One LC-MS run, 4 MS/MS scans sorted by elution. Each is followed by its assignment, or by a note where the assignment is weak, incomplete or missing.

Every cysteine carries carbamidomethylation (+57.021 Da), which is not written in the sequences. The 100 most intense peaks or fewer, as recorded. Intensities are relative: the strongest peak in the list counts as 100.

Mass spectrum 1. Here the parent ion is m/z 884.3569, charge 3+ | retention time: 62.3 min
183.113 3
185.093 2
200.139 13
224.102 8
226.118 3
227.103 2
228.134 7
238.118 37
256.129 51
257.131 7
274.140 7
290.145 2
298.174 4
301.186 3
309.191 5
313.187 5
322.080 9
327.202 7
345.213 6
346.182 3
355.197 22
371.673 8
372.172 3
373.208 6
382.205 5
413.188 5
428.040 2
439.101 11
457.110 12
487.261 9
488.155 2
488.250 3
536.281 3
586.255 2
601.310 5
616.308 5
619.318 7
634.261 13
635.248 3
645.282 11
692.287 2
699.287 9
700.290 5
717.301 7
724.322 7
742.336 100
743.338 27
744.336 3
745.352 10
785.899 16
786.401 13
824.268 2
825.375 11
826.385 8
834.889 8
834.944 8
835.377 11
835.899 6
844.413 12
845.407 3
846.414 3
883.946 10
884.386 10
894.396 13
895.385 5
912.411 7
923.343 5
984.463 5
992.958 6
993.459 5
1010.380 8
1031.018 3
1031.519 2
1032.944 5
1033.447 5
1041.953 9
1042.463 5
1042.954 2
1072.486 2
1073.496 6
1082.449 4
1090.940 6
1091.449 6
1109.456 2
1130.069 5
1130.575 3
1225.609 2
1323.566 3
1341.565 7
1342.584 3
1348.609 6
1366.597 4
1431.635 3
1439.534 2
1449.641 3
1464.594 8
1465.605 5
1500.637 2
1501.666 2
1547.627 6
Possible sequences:
1. ATTVPGS(+79.97)PSKT(+79.97)PEEVST(+79.97)PPEEDR	0.80
2. ATTVPGS(+79.97)PS(+79.97)KTPEEVST(+79.97)PPEEDR	0.10
3. ATTVPGSPS(+79.97)KT(+79.97)PEEVST(+79.97)PPEEDR	0.05
Peak identities for the first candidate:
mz,ion
742.336,y6
256.129,b3-18
743.338,y6 iso1
355.197,b4-18
634.261,b12-17^2+
645.282,y5
825.375,y7-98
322.080,int. PGS(+79.97)
371.673,y6^2+
1464.594,y12
826.385,y7-98 iso1
1010.380,y8
724.322,y6-18
257.131,b3-18 iso1
912.411,y8-98
274.140,b3
1091.449,y19-98^2+ iso1
1090.940,y19-98^2+
1547.627,y13-98
373.208,b4
345.213,a4
1465.605,y12 iso1
923.343,y7
413.188,y7-98^2+
313.187,int. PSK
1366.597,y12-98
298.174,int. TVP
372.172,y6^2+ iso1
744.336,y6 iso2
290.145,y2
227.103,int. PE
1109.456,y9
185.093,int. PS

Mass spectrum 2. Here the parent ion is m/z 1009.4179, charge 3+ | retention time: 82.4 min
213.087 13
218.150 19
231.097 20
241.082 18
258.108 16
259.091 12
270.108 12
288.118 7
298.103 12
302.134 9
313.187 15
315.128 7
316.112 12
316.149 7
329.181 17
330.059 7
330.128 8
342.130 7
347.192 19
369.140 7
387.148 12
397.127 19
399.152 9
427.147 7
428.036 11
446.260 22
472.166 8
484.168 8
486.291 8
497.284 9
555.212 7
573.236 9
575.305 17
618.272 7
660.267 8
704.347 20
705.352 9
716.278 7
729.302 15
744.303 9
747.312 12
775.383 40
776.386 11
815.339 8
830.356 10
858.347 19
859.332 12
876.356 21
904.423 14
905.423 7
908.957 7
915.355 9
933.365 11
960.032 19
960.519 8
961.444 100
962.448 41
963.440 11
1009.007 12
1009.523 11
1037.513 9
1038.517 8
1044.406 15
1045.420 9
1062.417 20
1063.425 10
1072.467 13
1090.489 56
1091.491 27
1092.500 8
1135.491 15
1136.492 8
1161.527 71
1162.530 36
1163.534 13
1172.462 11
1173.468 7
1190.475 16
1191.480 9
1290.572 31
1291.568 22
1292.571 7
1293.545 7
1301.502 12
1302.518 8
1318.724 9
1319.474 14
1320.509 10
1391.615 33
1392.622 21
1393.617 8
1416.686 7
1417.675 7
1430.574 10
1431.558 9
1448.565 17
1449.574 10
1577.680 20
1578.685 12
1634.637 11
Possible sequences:
1. EGSSEKEEGEQEEGETEAEGEAEEVEAK via the M+1 peak	0.99
Mods: none
Peak identities:
mz,ion
961.444,y9
1161.527,y11
1090.489,y10
962.448,y9 iso1
775.383,y7
1162.530,y11 iso1
1391.615,y13
1290.572,y12
1091.491,y10 iso1
446.260,y4
1291.568,y12 iso1
876.356,b8
1392.622,y13 iso1
704.347,y6
1577.680,y15
231.097,int. ET
1062.417,b10
858.347,b8-18
347.192,y3
218.150,y2
241.082,int. EE-18
329.181,y3-18
1448.565,b13
575.305,y5
1190.475,b11
258.108,int. EQ
1044.406,b10-18
729.302,b7-18
904.423,y8
1072.467,y10-18
1163.534,y11 iso2
213.087,int. ET-18
259.091,int. EE
316.112,int. EEG
387.148,int. EQE
859.332,b8-17
298.103,int. EEG-18
270.108,int. GET-18
747.312,b7
1301.502,b12-18
1578.685,y15 iso1
776.386,y7 iso1
1172.462,b11-18
1634.637,b15
1449.574,b13 iso1
1430.574,b13-18
1063.425,b10 iso1
915.355,b9-18
705.352,y6 iso1
302.134,int. TEA
1191.480,b11 iso1
1431.558,b13-17
660.267,b12^2+
330.128,int. EAE
1092.500,y10 iso2
1393.617,y13 iso2
472.166,b5-18
1292.571,y12 iso2
905.423,y8 iso1
369.140,int. EQE-18
1173.468,b11-18 iso1
315.128,int. GEQ
716.278,b13-17^2+
288.118,int. GET
618.272,b6

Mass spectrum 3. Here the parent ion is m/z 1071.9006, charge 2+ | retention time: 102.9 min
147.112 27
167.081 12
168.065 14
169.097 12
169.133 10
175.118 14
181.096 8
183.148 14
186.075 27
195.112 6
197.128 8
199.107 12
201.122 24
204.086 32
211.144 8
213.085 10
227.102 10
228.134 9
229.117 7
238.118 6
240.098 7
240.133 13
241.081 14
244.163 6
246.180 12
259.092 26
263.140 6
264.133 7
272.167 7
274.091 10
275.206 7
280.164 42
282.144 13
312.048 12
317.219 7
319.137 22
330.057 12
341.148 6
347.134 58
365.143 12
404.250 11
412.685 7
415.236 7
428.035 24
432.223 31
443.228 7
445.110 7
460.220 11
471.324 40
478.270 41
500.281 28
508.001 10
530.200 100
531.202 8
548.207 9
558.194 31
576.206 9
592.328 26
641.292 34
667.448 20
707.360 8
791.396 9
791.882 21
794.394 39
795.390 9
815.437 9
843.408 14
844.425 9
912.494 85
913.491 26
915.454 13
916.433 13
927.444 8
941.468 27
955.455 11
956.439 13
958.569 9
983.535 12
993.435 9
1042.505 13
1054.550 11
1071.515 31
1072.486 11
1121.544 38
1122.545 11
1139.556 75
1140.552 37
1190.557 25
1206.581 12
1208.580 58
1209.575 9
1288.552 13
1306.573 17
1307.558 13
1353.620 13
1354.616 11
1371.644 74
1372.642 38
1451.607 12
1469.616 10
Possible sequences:
1. ES(+79.97)S(+79.97)PLYS(+79.97)PTFSDSTSAVK	0.95
Mods: phosphorylation on S2, phosphorylation on S3 and phosphorylation on S7
Peak identities:
mz,ion
1139.556,y11
1371.644,y13-98
1208.580,y12-98
794.394,y8
1372.642,y13-98 iso1
1121.544,y11-18
1140.552,y11 iso1
147.112,y1
941.468,y9
592.328,y6
1306.573,y12
1042.505,y10
1288.552,y12-18
1451.607,y13-18
246.180,y2
1122.545,y11-18 iso1
404.250,y4
1469.616,y13
791.396,y15-98^2+
1209.575,y12-98 iso1
576.206,b5-98
707.360,y7
317.219,y3

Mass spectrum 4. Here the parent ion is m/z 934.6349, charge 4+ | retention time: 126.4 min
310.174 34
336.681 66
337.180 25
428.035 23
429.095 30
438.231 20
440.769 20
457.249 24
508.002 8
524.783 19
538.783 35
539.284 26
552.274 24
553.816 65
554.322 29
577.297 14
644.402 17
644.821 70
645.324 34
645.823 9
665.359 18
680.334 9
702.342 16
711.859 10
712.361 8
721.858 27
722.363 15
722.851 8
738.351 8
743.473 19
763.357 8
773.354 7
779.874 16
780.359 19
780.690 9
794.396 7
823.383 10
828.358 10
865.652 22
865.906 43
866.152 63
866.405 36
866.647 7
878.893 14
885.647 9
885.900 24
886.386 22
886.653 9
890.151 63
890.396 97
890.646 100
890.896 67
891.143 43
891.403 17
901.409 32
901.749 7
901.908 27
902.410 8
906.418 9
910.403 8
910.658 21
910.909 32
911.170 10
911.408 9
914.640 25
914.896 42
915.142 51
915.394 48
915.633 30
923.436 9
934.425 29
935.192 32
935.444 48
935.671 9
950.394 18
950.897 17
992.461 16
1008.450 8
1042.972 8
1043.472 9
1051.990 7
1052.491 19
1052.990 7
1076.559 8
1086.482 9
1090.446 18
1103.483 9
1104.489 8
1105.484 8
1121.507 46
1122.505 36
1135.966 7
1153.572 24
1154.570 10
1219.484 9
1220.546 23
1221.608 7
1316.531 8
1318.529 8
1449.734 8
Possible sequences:
1. FRRPDIQYPDAT(+79.97)DEDITS(+79.97)HVES(+79.97)EELNGAYK	0.65
2. FRRPDIQYPDAT(+79.97)DEDIT(+79.97)SHVES(+79.97)EELNGAYK	0.30
Peak identities for the first candidate:
mz,ion
644.821,b10^2+
336.681,b5^2+
1121.507,y10-98
1122.505,y10-98 iso1
538.783,b8^2+
310.174,y2
645.324,b10^2+ iso1
901.409,b15-98^2+
901.908,b15-98^2+ iso1
721.858,b12-98^2+
539.284,b8^2+ iso1
337.180,b5^2+ iso1
552.274,y5
457.249,b7^2+
438.231,y4
950.394,b15^2+
665.359,y6
1090.446,y9
950.897,b15^2+ iso1
992.461,y9-98
722.363,b12-98^2+ iso1
828.358,b13^2+
1219.484,y10
906.418,y8-17
645.823,b10^2+ iso2
680.334,b11^2+
923.436,y8
1318.529,y11
902.410,b15-98^2+ iso2
1076.559,b8
794.396,y7

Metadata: Species in the dataset: Macaca mulatta and Rattus norvegicus. Conditions of this sample: material: dorsolateral prefrontal cortex; time: 28.6 years of age; age group: aged; extract: heat-stable fraction, TiO2 phosphopeptide enrichment. The digestion used trypsin. Instrument = Q Exactive.